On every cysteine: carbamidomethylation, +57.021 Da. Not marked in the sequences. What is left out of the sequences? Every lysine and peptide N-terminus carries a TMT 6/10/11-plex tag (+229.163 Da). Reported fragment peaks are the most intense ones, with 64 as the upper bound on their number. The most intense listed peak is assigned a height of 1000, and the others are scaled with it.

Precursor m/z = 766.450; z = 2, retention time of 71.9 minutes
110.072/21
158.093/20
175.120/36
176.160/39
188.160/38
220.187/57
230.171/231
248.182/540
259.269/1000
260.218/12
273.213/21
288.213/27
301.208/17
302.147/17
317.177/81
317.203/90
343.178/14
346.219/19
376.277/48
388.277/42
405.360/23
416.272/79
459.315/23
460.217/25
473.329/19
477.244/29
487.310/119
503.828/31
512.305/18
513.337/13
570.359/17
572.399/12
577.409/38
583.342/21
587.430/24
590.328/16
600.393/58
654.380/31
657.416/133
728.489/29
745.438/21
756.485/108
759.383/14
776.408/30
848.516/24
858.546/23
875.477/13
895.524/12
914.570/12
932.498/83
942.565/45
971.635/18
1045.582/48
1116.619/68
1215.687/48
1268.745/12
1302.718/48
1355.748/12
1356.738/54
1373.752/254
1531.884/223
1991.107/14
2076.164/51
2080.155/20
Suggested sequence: SVAIGVWIGTGSR
Confidence in the match: strong, 90%
Modifications: only the fixed ones; Molecular formula: C66[13C]4H115N18[15N]O19; Explained intensity: 38%; Bonds covered: 9 of 12; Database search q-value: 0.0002; Source protein: Uncharacterized zinc protease YmxG (ymxG, Q04805); Protein positions: 23-35; Species: Bacillus subtilis; Order not fixed by the main ion series: G9-S12
Ion assignments:
175.12 y1
477.24 y5
590.33 y6
776.41 y7
875.48 y8
932.50 y9
1045.58 y10
1116.62 y11
1215.69 y12
317.20 b1
416.27 b2
487.31 b3
600.39 b4
657.42 b5
756.49 b6
942.57 b7
158.09 y1-NH3
302.15 y3-NH3
460.22 y5-NH3
759.38 y7-NH3
388.28 a2
459.32 a3
572.40 a4
728.49 a6
914.57 a7
1531.88 parent
343.18 internal GVW
230.17 tag ion

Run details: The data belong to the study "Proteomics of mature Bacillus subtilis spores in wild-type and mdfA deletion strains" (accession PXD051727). The sample was sourced from Bacillus subtilis PY79. Conditions of this sample: strain: PY79; material: mature spores; extract: high pH reversed-phase peptide fraction; fraction: 8. The digestion used trypsin. Mass spectrometer: Orbitrap Fusion.